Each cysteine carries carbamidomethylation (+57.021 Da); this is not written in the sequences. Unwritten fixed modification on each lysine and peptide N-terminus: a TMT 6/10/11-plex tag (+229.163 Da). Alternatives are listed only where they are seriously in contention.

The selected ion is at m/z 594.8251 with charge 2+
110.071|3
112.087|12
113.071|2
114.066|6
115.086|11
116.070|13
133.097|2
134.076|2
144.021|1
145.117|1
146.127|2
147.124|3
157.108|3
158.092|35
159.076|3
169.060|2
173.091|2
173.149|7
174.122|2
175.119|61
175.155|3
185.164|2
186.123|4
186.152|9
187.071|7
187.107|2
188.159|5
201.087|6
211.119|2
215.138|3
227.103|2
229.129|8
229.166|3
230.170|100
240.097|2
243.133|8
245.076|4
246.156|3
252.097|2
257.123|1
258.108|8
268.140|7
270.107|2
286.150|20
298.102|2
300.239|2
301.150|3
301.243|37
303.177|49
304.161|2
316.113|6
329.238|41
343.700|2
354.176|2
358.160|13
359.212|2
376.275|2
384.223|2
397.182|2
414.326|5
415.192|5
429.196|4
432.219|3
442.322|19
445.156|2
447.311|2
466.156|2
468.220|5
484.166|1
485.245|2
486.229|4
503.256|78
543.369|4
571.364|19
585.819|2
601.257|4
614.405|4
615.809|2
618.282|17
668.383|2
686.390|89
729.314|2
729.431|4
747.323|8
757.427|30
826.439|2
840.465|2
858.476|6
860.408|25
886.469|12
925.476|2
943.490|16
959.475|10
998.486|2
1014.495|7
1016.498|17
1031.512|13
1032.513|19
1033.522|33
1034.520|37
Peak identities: tag ion = 230.17; b4 = 686.39; y5 = 503.26; y1 = 175.12; y3 = 303.18; b1 = 329.24; a1 = 301.24; y1-NH3 = 158.09; b5 = 757.43; y8 = 860.41; y3-NH3 = 286.15; b3 = 571.36; b2 = 442.32; y6 = 618.28; b7 = 943.49; int LEN(deam) = 358.16; b6 = 886.47; imm. R-NH3 = 112.09; y2-NH3 = 229.13; y7 = 747.32; int AEG = 258.11; int LE = 243.13; int N(deam)A = 187.07; a6 = 858.48; int AE = 201.09; int EN(deam)A = 316.11; y4-NH3 = 415.19; a2 = 414.33; int LEN(deam)A = 429.20; a3 = 543.37; y6-NH3 = 601.26; int EN(deam) = 245.08; y5-NH3 = 486.23; a5 = 729.43; int N(deam)A-CO = 159.08; y4 = 432.22; y2 = 246.16; int LE-CO = 215.14; y1-H2O = 157.11; int EN(deam)A-H2O = 298.10; b4-H2O = 668.38; int EN(deam)AE = 445.16; y7-H2O = 729.31; int AE-CO = 173.09; int AEG-H2O = 240.10; b7-H2O = 925.48; prec-H2O++ = 585.82; y5-H2O = 485.25
Proposed sequence: VLEN(deam)AEGAR
Match confidence: confident, 99%
Modifications: deamidation on N4 | Formula: C47[13C]4H86N13[15N]O18 | Bond coverage: 8 of 8 | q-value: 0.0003

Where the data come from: The material is from Homo sapiens. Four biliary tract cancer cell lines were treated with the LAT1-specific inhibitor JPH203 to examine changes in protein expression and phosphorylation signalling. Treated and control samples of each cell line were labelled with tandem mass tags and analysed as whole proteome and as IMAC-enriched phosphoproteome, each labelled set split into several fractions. Experimental condition: strain: HuCCT1; material: biliary tract cancer cells; extract: whole proteome. Protein digestion was performed with trypsin. Instrument of acquisition: Q Exactive.